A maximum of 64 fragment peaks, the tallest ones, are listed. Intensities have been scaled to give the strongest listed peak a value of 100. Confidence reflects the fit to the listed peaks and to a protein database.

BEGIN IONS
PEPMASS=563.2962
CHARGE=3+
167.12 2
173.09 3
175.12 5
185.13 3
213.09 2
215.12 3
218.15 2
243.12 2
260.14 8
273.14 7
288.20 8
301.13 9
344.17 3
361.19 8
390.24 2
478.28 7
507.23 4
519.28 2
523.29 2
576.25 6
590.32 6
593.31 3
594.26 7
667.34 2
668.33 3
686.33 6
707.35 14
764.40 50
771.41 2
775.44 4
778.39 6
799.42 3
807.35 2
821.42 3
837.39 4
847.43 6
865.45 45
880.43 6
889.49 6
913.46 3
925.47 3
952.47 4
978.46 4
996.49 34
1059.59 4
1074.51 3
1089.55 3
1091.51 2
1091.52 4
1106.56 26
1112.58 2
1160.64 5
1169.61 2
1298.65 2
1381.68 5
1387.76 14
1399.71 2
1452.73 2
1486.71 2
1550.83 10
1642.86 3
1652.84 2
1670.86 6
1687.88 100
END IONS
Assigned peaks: 218.15 = y2, 390.24 = y4, 519.28 = y5, 260.14 = y5 2+, 590.32 = y6, 775.44 = y7, 889.49 = y8, 1059.59 = y10, 1160.64 = y11, 1387.76 = y14, 1550.83 = y15, 301.13 = b2, 686.33 = b7, 799.42 = b8, 913.46 = b9, 1169.61 = b11, 1298.65 = b12, 1399.71 = b13, 668.33 = b7-H2O, 1452.73 = b14-H2O, 273.14 = a2, 1687.88 = prec
Peptide matches:
#1 HYGGLTGLNK(cam)AETAAK [very likely]
Modified residues: carbamidomethylation on K10
Elemental formula: C73H118N22O24
Calculated mass: 1686.8689 Da
Share of listed intensity explained: 40%
Cleavages seen: 12 of 15
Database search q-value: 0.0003
Observed mass: 1686.867 Da
Residues whose order the peaks leave open: G3-L5, A15-K16

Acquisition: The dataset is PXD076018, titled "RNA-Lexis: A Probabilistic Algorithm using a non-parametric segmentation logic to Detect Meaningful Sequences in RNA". In terms of species, the sample is from Homo sapiens. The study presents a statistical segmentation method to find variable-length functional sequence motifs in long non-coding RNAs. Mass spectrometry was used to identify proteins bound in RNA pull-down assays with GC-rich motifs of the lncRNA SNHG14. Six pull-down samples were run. Protein cleavage by trypsin. Spectra from Orbitrap Exploris 480. The peak lists were processed by MaxQuant, which moves fragments of known charge to their 1+ m/z.